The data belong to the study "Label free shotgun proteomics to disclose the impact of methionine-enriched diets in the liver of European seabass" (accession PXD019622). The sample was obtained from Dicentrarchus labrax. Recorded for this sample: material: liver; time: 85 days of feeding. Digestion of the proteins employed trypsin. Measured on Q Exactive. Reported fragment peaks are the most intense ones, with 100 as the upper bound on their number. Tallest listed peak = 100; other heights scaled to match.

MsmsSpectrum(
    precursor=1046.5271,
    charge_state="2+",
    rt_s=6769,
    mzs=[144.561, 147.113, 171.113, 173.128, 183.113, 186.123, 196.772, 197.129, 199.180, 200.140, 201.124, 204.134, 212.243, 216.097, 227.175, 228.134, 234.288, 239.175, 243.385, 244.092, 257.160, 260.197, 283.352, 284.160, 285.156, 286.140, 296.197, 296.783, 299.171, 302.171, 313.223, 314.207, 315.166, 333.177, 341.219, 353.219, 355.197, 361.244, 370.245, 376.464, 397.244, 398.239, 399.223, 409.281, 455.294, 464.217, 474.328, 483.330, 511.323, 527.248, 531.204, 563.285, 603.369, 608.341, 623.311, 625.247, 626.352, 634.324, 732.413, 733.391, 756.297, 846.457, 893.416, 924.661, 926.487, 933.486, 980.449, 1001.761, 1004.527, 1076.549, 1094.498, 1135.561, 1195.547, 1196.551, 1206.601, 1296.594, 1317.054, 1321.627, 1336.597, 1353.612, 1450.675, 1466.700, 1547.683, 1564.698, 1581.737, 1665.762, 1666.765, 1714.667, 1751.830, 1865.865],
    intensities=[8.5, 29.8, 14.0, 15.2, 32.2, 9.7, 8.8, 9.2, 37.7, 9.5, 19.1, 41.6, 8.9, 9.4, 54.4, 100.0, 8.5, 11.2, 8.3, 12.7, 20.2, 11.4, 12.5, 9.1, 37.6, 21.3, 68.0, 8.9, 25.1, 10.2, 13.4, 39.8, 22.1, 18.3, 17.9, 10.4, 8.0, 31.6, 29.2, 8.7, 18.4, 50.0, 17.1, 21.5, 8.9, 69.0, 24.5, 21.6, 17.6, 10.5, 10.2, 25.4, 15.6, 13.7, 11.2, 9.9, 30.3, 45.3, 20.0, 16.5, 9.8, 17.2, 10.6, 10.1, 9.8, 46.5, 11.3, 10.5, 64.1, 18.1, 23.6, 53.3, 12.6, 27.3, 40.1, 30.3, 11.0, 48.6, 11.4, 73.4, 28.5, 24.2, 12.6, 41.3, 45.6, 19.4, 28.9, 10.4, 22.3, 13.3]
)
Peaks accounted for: 228.13 is b3; 1353.61 is y13; 464.22 is y4; 398.24 is b5; 1581.74 is y15; 634.32 is y6; 204.13 is y2; 1564.70 is y15-NH3; 626.35 is b7; 1296.59 is y12; 147.11 is y1; 370.25 is a5; 563.29 is y5; 1466.70 is y14; 1094.50 is y10; 1751.83 is y17; 315.17 is y3-H2O; 483.33 is a6; 286.14 is int GID; 333.18 is y3; 341.22 is b4; 511.32 is b6; 399.22 is int IGID; 733.39 is y7; 608.34 is b7-H2O; 313.22 is a4; 1195.55 is y11; 1336.60 is y13-NH3; 980.45 is y9; 893.42 is y8; 186.12 is y2-H2O; 200.14 is a3
ID: GAVIGIDLGTTNSC(cam)VAVMEGK (99%)
Formula: C87H150N24O31S2; Theoretical neutral mass: 2091.0340 Da; Precursor mass error: +2.7 ppm; Bond coverage: 18 of 20; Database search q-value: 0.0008; Protein: Stress-70 protein, mitochondrial (hspa9, A0A8C4HGC6); Organism: Dicentrarchus labrax; Order taken from the database: G1-V3